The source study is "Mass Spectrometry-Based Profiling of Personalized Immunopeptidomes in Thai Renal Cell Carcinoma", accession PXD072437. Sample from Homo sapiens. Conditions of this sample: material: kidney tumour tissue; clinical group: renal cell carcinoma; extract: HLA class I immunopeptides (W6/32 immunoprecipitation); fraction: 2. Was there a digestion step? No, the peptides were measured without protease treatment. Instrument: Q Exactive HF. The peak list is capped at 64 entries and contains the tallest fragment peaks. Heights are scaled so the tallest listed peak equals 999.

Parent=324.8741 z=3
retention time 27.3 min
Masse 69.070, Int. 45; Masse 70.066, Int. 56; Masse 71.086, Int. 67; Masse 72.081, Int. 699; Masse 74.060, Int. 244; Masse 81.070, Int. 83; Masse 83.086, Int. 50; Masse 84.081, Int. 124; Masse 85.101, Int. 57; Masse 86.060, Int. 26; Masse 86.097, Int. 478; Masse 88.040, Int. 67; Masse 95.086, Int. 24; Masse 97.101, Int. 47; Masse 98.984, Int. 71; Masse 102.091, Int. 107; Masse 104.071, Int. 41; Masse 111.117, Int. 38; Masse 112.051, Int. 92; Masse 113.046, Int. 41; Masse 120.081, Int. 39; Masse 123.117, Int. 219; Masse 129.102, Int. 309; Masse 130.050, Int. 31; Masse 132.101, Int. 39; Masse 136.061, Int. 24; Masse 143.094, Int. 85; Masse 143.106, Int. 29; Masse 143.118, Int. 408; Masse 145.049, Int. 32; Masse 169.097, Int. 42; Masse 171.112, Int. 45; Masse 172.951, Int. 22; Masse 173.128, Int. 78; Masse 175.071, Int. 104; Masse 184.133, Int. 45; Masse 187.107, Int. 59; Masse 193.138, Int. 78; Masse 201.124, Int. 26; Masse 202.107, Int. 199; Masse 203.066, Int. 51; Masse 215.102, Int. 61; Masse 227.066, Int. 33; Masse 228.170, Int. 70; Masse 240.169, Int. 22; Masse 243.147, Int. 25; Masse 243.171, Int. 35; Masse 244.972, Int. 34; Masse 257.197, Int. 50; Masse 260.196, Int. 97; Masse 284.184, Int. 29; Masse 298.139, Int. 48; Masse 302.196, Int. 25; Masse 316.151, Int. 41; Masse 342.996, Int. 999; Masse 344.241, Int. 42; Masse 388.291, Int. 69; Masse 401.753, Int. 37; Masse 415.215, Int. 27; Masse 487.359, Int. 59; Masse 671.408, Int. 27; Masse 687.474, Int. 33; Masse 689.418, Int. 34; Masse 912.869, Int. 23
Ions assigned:
mz,ion
132.101,y1 +L
260.196,y2 +K
388.291,y3 +K
487.359,y4 +V
687.474,y6 +SL
344.241,y6++
401.753,y7++ +D
171.112,b2 +AV
243.171,y2-NH3
143.118,a2
298.139,internal-DSL-H2O
316.151,internal-DSL
415.215,internal-VDSL
72.081,imm V
84.081,imm K-NH3
86.097,imm L/I
88.040,imm D
Match: AVDSLVKKL
Posterior probability: 99%
Mods: none | Elemental formula: C44H81N11O13 | Mass error: -1.1 ppm | Matched intensity: 37% | Bonds covered: 6 of 8 | Protein match: Mothers against decapentaplegic homolog 9 (SMAD9, O15198) | Residues: 37-45